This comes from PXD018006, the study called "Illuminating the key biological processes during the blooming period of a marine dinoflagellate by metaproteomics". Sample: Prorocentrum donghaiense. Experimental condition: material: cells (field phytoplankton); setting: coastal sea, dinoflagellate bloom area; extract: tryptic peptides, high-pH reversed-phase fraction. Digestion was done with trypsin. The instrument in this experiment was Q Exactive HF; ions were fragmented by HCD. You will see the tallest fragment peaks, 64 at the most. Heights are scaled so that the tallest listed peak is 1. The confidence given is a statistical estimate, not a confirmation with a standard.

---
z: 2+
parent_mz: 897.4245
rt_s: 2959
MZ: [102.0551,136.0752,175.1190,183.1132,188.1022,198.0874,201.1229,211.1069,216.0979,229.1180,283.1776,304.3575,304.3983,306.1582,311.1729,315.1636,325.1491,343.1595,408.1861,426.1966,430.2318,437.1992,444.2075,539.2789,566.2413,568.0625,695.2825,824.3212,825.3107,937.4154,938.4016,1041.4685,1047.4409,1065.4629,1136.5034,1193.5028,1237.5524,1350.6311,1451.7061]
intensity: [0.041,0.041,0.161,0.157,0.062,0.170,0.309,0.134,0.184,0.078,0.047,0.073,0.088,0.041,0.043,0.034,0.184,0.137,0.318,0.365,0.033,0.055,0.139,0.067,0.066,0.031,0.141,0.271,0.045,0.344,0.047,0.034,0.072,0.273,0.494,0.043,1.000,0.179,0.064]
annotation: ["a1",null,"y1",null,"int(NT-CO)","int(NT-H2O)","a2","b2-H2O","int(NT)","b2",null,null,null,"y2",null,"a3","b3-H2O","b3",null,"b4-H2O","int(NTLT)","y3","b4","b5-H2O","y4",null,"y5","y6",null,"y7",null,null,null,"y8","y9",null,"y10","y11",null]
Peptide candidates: {"EVNTLTAQIEEEMMR": 0.99}
Elemental formula: C73H124N20O28S2
Theoretical neutral mass: 1792.8335 Da
Error: +0.5 ppm
Explained intensity: 82%
Cleavages seen: 13 of 14
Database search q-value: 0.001
Residues the ladder does not order: E1-V2